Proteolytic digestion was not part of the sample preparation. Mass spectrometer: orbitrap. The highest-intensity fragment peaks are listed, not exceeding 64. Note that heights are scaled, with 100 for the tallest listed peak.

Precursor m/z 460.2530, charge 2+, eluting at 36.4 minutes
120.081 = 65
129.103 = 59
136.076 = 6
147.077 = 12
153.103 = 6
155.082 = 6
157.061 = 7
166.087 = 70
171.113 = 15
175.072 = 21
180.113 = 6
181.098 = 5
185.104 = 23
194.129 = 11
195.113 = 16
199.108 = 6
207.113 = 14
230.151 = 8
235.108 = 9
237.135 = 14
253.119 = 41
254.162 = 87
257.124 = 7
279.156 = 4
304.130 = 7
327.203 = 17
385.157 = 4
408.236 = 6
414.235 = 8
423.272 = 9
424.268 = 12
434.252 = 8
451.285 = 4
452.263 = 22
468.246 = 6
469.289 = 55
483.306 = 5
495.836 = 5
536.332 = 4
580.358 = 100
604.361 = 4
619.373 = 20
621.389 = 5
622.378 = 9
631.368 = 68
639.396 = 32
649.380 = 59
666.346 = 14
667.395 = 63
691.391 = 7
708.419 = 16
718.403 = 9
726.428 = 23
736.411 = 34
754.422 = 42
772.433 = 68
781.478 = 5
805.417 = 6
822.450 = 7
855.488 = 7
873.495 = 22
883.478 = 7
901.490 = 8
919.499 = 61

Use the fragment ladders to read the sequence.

For precursor m/z 460.2530 and charge 2+: neutral mass 918.491 Da.

Series: y; read from: C-terminus; start: water plus a proton (19.018):
y1 166.087: +147.069 = F
y2 253.119: +87.032 = S
y4 468.246: +215.127 = tentatively K + S, order unknown
y6 666.346: +198.100 = tentatively P + T, order unknown
y7 822.450: +156.104 = R
Whole peptide (MH+) minus the last y ion: 97.05 = P

Here is the b series, read from the N-terminus and starting from a proton (1.007):
b2 254.162: +253.155 = tentatively P + R, order unknown
b4 452.263: +198.101 = tentatively P + T, order unknown
b5 580.358: +128.095 = K
b6 667.395: +87.037 = S
b7 754.422: +87.027 = S
The gap from the last b ion to the whole peptide (MH+, less water) is 147.07, which corresponds to F

Result: PR<198.101>KSSF, incomplete where a mass is shown.

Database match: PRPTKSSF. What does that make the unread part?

Gap 198.101 -> PT (198.100)
Peptide mass: 918.492 Da (calculated).

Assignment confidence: confident
Peak annotations: b5 at 580.358 | b2 at 254.162 | y1 at 166.087 | imm(F) at 120.081 | b6 at 667.395 | precursor at 919.499 | b6-H2O at 649.380 | b7 at 754.422 | y2 at 253.119 | b7-H2O at 736.411 | a6 at 639.396 | a7 at 726.428 | b4 at 452.263 | internal SS at 175.072 | internal PTK at 327.203 | internal PT-CO at 171.113 | b2-NH3 at 237.135 | y6 at 666.346 | internal SS-CO at 147.077 | a4 at 424.268 | y2-H2O at 235.108 | internal PTKS at 414.235 | internal TK at 230.151 | b4-H2O at 434.252 | y7 at 822.450 | internal SS-H2O at 157.061 | internal PT at 199.108 | y7-NH3 at 805.417 | y4 at 468.246 | internal PT-H2O at 181.098 | internal RPTK at 483.306